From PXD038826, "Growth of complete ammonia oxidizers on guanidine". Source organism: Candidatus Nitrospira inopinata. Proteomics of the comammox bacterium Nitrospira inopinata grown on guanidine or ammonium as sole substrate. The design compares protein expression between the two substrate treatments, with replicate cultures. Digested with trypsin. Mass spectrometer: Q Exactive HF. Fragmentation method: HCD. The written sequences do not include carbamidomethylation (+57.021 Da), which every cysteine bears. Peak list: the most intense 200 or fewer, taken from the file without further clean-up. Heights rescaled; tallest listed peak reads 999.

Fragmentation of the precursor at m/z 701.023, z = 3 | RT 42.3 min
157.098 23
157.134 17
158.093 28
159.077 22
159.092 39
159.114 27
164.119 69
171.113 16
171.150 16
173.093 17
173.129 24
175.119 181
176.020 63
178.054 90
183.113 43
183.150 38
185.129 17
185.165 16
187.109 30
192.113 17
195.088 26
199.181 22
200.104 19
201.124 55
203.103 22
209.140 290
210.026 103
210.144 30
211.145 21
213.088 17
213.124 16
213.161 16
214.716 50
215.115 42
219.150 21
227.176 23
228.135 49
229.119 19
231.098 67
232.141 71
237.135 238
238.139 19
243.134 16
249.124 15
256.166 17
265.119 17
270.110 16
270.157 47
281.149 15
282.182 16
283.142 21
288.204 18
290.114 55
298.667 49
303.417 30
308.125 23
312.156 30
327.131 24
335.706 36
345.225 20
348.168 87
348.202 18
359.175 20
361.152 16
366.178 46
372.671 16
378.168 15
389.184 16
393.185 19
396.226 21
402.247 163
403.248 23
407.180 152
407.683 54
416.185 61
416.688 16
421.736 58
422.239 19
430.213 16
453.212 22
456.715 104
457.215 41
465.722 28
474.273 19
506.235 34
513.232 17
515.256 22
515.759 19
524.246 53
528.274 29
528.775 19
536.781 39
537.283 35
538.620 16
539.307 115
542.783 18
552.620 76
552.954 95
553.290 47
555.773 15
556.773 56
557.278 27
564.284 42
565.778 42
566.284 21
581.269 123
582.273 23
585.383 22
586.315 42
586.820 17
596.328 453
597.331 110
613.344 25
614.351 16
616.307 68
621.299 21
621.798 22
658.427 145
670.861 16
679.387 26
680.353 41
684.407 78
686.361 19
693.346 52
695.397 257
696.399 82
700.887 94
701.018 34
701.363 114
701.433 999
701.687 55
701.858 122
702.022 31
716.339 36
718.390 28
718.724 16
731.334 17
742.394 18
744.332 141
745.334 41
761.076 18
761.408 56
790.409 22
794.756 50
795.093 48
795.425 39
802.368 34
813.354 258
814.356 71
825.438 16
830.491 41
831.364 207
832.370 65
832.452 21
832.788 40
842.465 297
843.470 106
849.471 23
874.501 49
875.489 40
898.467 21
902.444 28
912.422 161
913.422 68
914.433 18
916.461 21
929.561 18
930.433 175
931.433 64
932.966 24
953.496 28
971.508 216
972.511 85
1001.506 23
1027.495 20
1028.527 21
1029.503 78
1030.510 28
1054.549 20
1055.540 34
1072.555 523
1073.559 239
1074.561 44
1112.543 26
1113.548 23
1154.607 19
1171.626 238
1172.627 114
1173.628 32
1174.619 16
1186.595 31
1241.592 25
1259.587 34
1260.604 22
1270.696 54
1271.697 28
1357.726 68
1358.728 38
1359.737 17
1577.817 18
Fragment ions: y_1 +R at 175.119, y_2 +G at 232.141, y_3 +I at 345.225, y_4 +G at 402.247, y_5 +H at 539.307, y_5^2 at 270.157, y_6 +G at 596.328, y_6^2 at 298.667, y_7 +V at 695.397, y_7^2 at 348.202, y_8 +F at 842.465, y_8^2 at 421.736, y_9 +E at 971.508, y_10 +T at 1072.555, y_10^2 at 536.781, y_11 +V at 1171.626, y_11^2 at 586.315, y_12 +V at 1270.696, y_13 +S at 1357.726, y_15 +GY at 1577.817, y_18^2 +ESA at 932.966, b_2 +HV at 237.135, b_3 +E at 366.178, b_4 +S at 453.212, b_5 +A at 524.246, b_6 +G at 581.269, b_7 +Y at 744.332, b_7^2 at 372.671, b_8 +S at 831.364, b_8^2 at 416.185, b_9 +V at 930.433, b_9^2 at 465.722, b_10 +V at 1029.503, b_10^2 at 515.256, b_11^2 +T at 565.778, b_12 +E at 1259.587, y_1-17 at 158.093, y_2-17 at 215.115, y_8-17 at 825.438, y_9-18 at 953.496, y_10-18 at 1054.549, y_11-17 at 1154.607, b_3-18 at 348.168, b_5-18 at 506.235, b_8-18 at 813.354, b_8-18^2 at 407.180, b_9-18 at 912.422, b_9-18^2 at 456.715, b_11-18 at 1112.543, b_11-18^2 at 556.773, b_12-18 at 1241.592, b_12-18^2 at 621.299, a_2 at 209.140, a_7 at 716.339, a_9 at 902.444, a_10 at 1001.506, precursor^3 at 701.018, internal VG at 157.098, internal SA at 159.077, internal SV-28 at 159.114, internal GI at 171.113, internal VT-28 at 173.129, internal VT-18 at 183.113, internal SV at 187.109, internal GH at 195.088, internal VT at 201.124, internal TE-28 at 203.103, internal TE-18 at 213.088, internal GIG at 228.135, internal VE at 229.119, internal TE at 231.098, internal GYS-18 at 290.114, internal GYS at 308.125, internal TEF at 378.168, a_2+i at 210.144, b_2+i at 238.139, y_4+i at 403.248, b_8-18^2+i at 407.683, b_8^2+i at 416.688, y_8^2+i at 422.239, b_9-18^2+i at 457.215, b_10^2+i at 515.759, y_10^2+i at 537.283, b_11-18^2+i at 557.278, b_11^2+i at 566.284, b_6+i at 582.273, y_11^2+i at 586.820, y_6+i at 597.331, b_12-18^2+i at 621.798, y_7+i at 696.399, b_7+i at 745.334, b_8-18+i at 814.356, b_8+i at 832.370, y_8+i at 843.470, b_9-18+i at 913.422, b_9-18+2i at 914.433, b_9+i at 931.433, y_9+i at 972.511, b_10+i at 1030.510, y_10+i at 1073.559, y_10+2i at 1074.561, b_11-18+i at 1113.548, y_11+i at 1172.627, y_11+2i at 1173.628, y_12+i at 1271.697, y_13+i at 1358.728, y_13+2i at 1359.737
Putative IDs:
  HVESAGYSVVTEFVGHGIGR (almost certain, 99%)
Source protein: Methionine aminopeptidase (map, A0A0S4KU81); Protein positions: 153-172; Species: Candidatus Nitrospira; Neutral mass: 2100.047 Da; Residues whose order the peaks leave open: H1-V2